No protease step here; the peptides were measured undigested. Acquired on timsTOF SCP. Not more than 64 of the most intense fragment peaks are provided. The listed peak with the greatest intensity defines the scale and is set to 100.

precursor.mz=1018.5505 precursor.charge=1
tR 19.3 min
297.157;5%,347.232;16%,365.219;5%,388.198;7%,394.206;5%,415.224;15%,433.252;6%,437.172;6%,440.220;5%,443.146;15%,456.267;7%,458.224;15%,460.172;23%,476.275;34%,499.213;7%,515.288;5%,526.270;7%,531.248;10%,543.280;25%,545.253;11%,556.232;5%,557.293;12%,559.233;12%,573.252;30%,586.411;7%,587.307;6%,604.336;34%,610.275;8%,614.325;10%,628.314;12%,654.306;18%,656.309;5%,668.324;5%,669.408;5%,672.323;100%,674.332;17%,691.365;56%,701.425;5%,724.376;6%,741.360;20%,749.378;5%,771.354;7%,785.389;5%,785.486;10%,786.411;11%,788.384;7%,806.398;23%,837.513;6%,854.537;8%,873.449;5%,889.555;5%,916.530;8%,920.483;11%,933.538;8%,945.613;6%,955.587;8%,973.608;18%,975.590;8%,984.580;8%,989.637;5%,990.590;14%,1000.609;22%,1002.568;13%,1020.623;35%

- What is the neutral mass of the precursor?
  Neutral mass = 1 × (m/z − 1.00728) = 1017.543 Da.

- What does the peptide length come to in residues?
  Residues: 9.

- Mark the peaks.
  y3 +LSK 347.232, y4 +E 476.275, y5 +Q 604.336, y6 +S 691.365, y7 +D 806.398, b4 415.224, b5 +Q 543.280, b6 +E 672.323, y5-NH3 587.307, y6-NH3 674.332, y7-H2O 788.384, b6-H2O 654.306, a5 515.288, internal SQEL 458.224, internal DSQE 460.172

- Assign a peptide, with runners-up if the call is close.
  VIDSQELSK
Confidence: high

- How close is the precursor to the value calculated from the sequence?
  m/z calculated: 1018.5415. Resulting error: +8.8 ppm.

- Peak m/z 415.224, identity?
  The m/z 415.224 peak is b4, meaning the first 4 residues (VIDS), charge 1+.

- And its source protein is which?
  Osteopontin (SPP1, P10451), residues 260 to 268.